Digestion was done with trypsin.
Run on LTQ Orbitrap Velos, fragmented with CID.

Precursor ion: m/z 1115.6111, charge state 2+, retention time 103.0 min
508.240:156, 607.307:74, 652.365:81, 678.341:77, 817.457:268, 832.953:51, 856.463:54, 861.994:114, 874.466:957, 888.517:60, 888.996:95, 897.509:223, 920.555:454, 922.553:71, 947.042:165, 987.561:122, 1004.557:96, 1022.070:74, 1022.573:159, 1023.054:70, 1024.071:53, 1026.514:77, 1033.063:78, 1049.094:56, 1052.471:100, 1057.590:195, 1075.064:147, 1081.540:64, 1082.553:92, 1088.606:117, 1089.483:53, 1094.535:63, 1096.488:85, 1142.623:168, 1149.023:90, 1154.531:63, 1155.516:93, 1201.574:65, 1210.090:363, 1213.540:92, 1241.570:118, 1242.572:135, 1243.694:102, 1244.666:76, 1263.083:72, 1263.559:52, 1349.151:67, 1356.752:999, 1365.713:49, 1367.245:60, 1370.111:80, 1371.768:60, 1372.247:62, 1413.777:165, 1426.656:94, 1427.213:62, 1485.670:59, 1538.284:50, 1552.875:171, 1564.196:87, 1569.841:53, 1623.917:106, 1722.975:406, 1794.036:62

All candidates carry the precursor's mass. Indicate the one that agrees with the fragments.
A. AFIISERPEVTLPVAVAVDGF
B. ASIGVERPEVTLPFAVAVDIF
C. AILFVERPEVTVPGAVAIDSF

Final answer: A, AFIISERPEVTLPVAVAVDGF. b and y ion matches: 20 for A, 1 for B and 1 for C.

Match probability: 0.99
Fragment ions: 508.240 y5, 607.307 y6, 678.341 y7, 817.457 b7, 856.463 y9-H2O, 861.994 b16++, 874.466 y9, 888.517 b17-H2O++, 888.996 b17-NH3++, 897.509 b17++, 947.042 b18++, 987.561 y10, 1004.557 b19++, 1024.071 b20-H2O++, 1026.514 b9-NH3, 1033.063 b20++, 1088.606 y11, 1142.623 b10, 1356.752 b12, 1413.777 y14, 1552.875 b14, 1569.841 y15, 1623.917 b15, 1722.975 b16, 1794.036 b17